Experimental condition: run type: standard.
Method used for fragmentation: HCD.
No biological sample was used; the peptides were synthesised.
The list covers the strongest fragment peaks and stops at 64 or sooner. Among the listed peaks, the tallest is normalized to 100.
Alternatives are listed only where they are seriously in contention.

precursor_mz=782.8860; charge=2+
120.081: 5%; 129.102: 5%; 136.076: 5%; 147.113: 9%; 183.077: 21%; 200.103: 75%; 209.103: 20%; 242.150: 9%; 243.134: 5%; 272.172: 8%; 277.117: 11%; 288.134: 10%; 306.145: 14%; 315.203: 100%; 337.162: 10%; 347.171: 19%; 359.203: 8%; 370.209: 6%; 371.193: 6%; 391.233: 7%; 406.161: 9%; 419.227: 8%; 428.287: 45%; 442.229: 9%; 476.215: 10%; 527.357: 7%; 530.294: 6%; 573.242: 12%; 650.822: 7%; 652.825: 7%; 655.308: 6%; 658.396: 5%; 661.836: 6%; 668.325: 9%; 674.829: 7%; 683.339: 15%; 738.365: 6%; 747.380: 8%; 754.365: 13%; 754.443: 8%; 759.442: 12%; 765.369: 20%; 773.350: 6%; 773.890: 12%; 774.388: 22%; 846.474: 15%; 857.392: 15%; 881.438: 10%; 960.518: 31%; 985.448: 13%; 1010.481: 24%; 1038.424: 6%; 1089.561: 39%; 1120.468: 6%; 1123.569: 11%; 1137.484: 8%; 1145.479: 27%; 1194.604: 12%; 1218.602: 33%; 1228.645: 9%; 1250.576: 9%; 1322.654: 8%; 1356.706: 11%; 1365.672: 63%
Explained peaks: y1 147.113, y3 315.203, y4 428.287, y5 527.357, y6 658.396, y7 759.442, y8 846.474, y9 960.518, y10 1089.561, y11 1218.602, y12 1365.672, y12^2 683.339, b2 200.103, b3 347.171, b4 476.215, b9 1038.424, b10 1137.484, b11 1250.576, y1-H2O 129.102, y12-NH3^2 674.829, y13-H2O^2 738.365, b2-NH3 183.077, b10-NH3 1120.468, int FE 277.117, int FEE 406.161, immonium F 120.081
Putative IDs: {"AQFEENSTMVLPAK": 0.99}
Modifications: none; Calculated monoisotopic mass: 1563.7603 Da; Neutral mass: 1563.757 Da